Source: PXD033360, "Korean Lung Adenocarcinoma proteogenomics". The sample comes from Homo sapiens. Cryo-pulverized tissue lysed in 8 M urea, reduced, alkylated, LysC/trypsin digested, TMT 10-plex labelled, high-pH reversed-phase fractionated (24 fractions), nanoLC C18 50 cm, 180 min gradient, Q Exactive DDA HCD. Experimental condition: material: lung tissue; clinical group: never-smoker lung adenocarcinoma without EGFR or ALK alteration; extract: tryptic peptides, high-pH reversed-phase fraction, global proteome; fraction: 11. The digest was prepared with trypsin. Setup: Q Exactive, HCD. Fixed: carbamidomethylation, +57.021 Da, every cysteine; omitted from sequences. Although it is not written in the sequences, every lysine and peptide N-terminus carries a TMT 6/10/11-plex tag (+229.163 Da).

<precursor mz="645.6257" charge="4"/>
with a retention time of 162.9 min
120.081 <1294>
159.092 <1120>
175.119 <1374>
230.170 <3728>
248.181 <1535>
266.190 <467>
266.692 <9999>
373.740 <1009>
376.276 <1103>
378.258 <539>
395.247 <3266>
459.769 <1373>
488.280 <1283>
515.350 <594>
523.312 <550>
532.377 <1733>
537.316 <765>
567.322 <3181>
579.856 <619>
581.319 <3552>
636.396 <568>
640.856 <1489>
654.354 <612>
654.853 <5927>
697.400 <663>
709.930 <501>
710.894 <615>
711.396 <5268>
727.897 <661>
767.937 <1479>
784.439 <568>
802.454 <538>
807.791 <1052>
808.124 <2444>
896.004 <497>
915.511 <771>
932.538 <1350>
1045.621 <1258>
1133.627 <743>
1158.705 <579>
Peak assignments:
  175.119 y1 +R
  532.377 y2 +K
  266.692 y2^2+
  373.740 y4^2+ +VD
  932.538 y6 +GE
  1045.621 y7 +L
  523.312 y7^2+
  1158.705 y8 +I
  579.856 y8^2+
  636.396 y9^2+ +L
  709.930 y10^2+ +F
  896.004 y13^2+ +EGW
  395.247 b3^2+ +SKD
  459.769 b4^2+ +E
  488.280 b5^2+ +G
  581.319 b6^2+ +W
  654.853 b7^2+ +F
  711.396 b8^2+ +L
  767.937 b9^2+ +I
  802.454 b15^3+
  515.350 y2-NH3
  915.511 y6-NH3
  120.081 imm F
  159.092 imm W
  230.170 whole tag
Top hit: SKDEGWFLILGEVDKR
Confidence: secure
Monoisotopic mass: 2578.4728 Da
Precursor mass error: +0.4 ppm
Source protein: Activating signal cointegrator 1 complex subunit 3 (ASCC3, Q8N3C0)
Protein positions: 2110-2125
Species: Homo sapiens
Order taken from the database: S1-D3, G11-E12, V13-D14